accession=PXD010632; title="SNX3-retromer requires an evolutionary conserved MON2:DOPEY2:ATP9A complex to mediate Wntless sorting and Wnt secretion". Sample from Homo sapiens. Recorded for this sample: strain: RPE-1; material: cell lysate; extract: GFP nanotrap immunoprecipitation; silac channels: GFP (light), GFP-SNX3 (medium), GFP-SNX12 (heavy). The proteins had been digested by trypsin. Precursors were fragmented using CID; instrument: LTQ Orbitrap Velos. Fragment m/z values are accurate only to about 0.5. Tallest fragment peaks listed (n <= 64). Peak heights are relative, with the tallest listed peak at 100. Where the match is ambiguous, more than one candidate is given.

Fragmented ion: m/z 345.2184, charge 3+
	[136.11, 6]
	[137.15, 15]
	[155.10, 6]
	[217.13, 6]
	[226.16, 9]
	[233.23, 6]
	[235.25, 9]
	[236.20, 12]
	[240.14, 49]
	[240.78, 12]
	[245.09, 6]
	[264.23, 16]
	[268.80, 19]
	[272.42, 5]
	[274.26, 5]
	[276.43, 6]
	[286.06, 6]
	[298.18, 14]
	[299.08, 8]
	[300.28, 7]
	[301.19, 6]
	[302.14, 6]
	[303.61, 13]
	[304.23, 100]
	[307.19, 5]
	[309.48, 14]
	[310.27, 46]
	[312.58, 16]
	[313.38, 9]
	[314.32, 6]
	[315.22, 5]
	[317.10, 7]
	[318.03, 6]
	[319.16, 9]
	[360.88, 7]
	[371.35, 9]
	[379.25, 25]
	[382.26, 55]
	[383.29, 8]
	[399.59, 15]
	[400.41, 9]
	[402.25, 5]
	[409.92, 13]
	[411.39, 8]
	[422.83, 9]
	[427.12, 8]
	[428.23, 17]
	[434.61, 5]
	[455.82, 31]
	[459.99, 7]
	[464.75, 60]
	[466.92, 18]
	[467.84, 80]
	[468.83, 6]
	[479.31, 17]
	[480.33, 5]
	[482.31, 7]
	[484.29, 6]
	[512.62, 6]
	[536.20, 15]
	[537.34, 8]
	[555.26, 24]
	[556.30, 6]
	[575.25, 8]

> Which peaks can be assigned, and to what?
467.84: y9 2+
382.26: y4
240.14: y5 2+
555.26: b5
268.80: y6 2+
479.31: y5
137.15: y1-H2O
236.20: b2
226.16: y2
383.29: y4 isotope
155.10: y1
556.30: b5 isotope
136.11: immonium Y

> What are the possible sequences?
* VK[Label:13C(6)15N(2)]VYGPGVAK[Label:13C(6)15N(2)] (prob. 99%)

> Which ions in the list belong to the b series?
b2 and b5.

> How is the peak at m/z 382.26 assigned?
Identity of m/z 382.26: y4 - the last 4 residues (GVAK), charge 1+.

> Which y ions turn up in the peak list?
y1, y2, y4, y5, y6 and y9.

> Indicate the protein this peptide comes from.
Filamin-A (FLNA, P21333), residues 772 to 781.